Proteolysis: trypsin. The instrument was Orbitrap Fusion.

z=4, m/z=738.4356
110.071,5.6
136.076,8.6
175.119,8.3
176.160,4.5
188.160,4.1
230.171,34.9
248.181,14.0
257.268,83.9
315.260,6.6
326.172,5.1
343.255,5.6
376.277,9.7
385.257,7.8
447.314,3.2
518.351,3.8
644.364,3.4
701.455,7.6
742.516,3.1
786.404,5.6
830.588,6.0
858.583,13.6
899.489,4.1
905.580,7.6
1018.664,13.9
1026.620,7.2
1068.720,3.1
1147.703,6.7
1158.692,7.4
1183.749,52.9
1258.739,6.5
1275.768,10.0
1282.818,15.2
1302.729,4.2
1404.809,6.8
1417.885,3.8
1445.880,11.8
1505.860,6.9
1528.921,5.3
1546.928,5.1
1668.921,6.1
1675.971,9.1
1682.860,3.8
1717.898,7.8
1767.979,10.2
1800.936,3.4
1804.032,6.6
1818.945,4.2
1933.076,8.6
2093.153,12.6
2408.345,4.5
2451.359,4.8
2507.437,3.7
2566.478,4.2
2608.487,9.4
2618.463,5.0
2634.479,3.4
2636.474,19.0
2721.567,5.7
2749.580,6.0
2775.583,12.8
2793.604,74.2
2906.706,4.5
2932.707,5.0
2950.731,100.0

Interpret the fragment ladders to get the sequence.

With a charge of 4+, the precursor at m/z 738.4356 amounts to 2949.713 Da as a neutral molecule.

The y series is read from the C-terminus and starts from water plus a proton (19.018):
y1 175.119: +156.101 = R
y3 385.257: +210.138 = a gap that could be L/I + P
y4 742.516: +357.259 = K(+229.16)
y5 905.580: +163.064 = Y
y6 1018.664: +113.084 = L/I
y7 1147.703: +129.039 = E
y8 1275.768: +128.065 = Q
y9 1404.809: +129.041 = E
y10 1505.860: +101.051 = T
y11 1668.921: +163.061 = Y
y12 1767.979: +99.058 = V
y? 2093.153: +325.174 = an unresolved gap
y? 2507.437: +414.284 = a gap that could be G + K(+229.16)
y? 2608.487: +101.050 = T
Interval from the last y ion to the full peptide (MH+): 342.23 = L/I with the terminal +229.16

From the N-terminus, the b series, with one proton (1.007) as its origin:
b1 343.255: +342.248 = L/I with the terminal +229.16
b? 858.583: +515.328 = an unresolved gap
b? 1068.720: +210.137 = a gap that could be L/I + P
b? 1183.749: +115.029 = D
b? 1282.818: +99.069 = V
b? 1445.880: +163.062 = Y
b? 1546.928: +101.048 = T
b? 1675.971: +129.043 = E
b? 1804.032: +128.061 = Q
b? 1933.076: +129.044 = E
b? 2566.478: +633.402 = an unresolved gap
Between the last b ion and the whole peptide (MH+ - H2O): 366.23 = an unresolved gap

These singly charged ions give only part of the sequence: [TMT6plex]-LT(414.284 Da)(210.137 Da)DVYTEQELYK[TMT6plex](210.138 Da)R. Mass does not tell L from I, so L stands for either.

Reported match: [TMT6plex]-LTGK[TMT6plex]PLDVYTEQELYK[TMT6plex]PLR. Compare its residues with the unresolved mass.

414.284: GK[TMT6plex], 414.279 by calculation
210.137: PL, 210.137 by calculation
210.138: PL, 210.137 by calculation
Calculated mass 2949.715 Da; observed 2949.713 Da.

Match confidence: 99%
Peak annotations: immonium Y 136.076 | y1 175.119 | tag ion 230.171 | a1 315.260 | int(PLD) 326.172 | b1 343.255 | y3 385.257 | y4 742.516 | a4 830.588 | b4 858.583 | y5 905.580 | y6 1018.664 | b6 1068.720 | y7 1147.703 | b7 1183.749 | y8-NH3 1258.739 | y8 1275.768 | b8 1282.818 | y9 1404.809 | a9 1417.885 | b9 1445.880 | y10 1505.860 | b10-H2O 1528.921 | b10 1546.928 | y11 1668.921 | b11 1675.971 | y12 1767.979 | b12 1804.032 | b13 1933.076 | y15 2093.153 | y17 2507.437 | b16 2566.478 | y18 2608.487 | precursor 2950.731